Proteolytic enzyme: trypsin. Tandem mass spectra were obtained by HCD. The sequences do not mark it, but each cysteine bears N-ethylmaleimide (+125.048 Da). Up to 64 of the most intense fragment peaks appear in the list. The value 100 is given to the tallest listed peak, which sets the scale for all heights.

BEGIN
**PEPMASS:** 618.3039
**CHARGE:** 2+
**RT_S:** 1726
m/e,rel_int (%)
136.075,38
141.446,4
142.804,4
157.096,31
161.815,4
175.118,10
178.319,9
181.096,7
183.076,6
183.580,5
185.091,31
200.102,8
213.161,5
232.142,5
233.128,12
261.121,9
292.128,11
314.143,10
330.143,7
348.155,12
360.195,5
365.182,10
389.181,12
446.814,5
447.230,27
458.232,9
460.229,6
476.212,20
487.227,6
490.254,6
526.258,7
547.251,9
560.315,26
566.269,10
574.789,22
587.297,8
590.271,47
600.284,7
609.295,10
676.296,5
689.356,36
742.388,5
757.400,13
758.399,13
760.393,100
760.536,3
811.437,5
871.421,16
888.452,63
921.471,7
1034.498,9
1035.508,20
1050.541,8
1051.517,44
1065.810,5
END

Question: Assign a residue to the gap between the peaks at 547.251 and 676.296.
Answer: That is a gap of 129.045, so it matches glutamate (E) (residue mass 129.043).

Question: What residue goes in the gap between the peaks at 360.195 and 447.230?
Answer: The residue matching the gap of 87.035 is serine (S), residue mass 87.032.

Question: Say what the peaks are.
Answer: 175.118 (y(1) +R) | 232.142 (y(2) +G) | 360.195 (y(3) +Q) | 447.230 (y(4) +S) | 560.315 (y(5) +I) | 689.356 (y(6) +E) | 760.393 (y(7) +A) | 888.452 (y(8) +Q) | 1051.517 (y(9) +Y) | 526.258 (y(9) 2+) | 574.789 (y(10) 2+ +P) | 185.091 (b(2) +SP) | 348.155 (b(3) +Y) | 476.212 (b(4) +Q) | 547.251 (b(5) +A) | 676.296 (b(6) +E) | 742.388 (y(7)-H2O) | 871.421 (y(8)-NH3) | 1034.498 (y(9)-NH3) | 566.269 (y(10)-NH3 2+) | 330.143 (b(3)-H2O) | 157.096 (a(2)) | 609.295 (p-H2O 2+) | 200.102 (int QA) | 233.128 (int PY-CO) | 261.121 (int PY) | 292.128 (int YQ) | 389.181 (int PYQ) | 136.075 (immonium Y)

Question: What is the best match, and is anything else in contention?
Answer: SPYQAEISQGR (99%)

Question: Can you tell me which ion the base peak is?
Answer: m/z 760.393 is y(7): the last 7 residues (AEISQGR), charge 1+.

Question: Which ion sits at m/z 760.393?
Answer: The peak at m/z 760.393 is assigned to y(7), which represents the last 7 residues (AEISQGR), charge 1+.

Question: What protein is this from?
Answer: glycine dehydrogenase (aminomethyl-transferring) (RHTO0S_05e06458g, A0A061B115, Rhodotorula toruloides), residues 169 to 179; number of other genes with the same peptide: 2.